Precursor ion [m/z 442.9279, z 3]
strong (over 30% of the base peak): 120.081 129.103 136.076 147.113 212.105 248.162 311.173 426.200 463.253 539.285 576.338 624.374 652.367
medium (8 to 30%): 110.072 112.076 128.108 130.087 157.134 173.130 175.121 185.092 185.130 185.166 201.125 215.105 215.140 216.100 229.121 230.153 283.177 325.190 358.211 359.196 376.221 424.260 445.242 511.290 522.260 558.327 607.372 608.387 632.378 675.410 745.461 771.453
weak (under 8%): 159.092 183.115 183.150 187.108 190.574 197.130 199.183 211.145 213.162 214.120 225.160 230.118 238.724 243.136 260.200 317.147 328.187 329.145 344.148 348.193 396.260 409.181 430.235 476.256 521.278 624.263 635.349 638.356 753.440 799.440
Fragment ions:
| m/z | ion |
|---|---|
| 576.34 | y5 |
| 463.25 | y4 |
| 539.29 | b5 |
| 426.20 | internal PNVD |
| 248.16 | y2 |
| 129.10 | y1-H2O |
| 624.37 | a6 |
| 147.11 | y1 |
| 652.37 | b6 |
| 311.17 | internal PNV |
| 212.11 | internal PN |
| 201.13 | internal LS |
| 216.10 | internal SQ |
| 173.13 | internal LS-CO |
| 130.09 | y1-NH3 |
| 675.41 | y6 |
| 229.12 | internal DL |
| 359.20 | y3-NH3 |
| 558.33 | y5-H2O |
| 185.17 | internal LV-CO |
| 376.22 | y3 |
| 215.11 | internal VD |
| 325.19 | b3 |
| 230.15 | y2-H2O |
| 511.29 | a5 |
| 522.26 | b5-NH3 |
| 358.21 | y3-H2O |
| 424.26 | b4 |
| 445.24 | y4-H2O |
| 211.15 | b2 |
| 396.26 | a4 |
| 183.15 | a2 |
| 328.19 | internal VDL |
| 317.15 | internal SQT |
| 635.35 | b6-NH3 |
| 329.15 | internal NVD |
| 187.11 | internal VD-CO |
| 213.16 | internal LV |
| 638.36 | internal PNVDLV |
| 183.12 | internal LS-H2O |
| 430.24 | internal LSQT |
| 521.28 | b5-H2O |
| 214.12 | internal NV |
Peptide call: LPNVDLVLSQTK
Probability correct: 99%
PTMs: none
Error: +4.8 ppm
Bond coverage: 10 of 11
From protein: Laminin subunit beta-3 (LAMB3, Q13751)
Protein positions: 942-953
Observed mass: 1325.762 Da

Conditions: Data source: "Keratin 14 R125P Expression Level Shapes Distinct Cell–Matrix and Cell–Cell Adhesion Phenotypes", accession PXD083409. Sample origin: Homo sapiens. Experimental condition: material: integrin adhesion complexes from keratinocytes; time: 72 h culture; extract: DTBP-crosslinked integrin adhesion complex isolation, in-gel trypsin digestion. Enzyme used for proteolysis: trypsin. What were the spectra measured on? Q Exactive HF.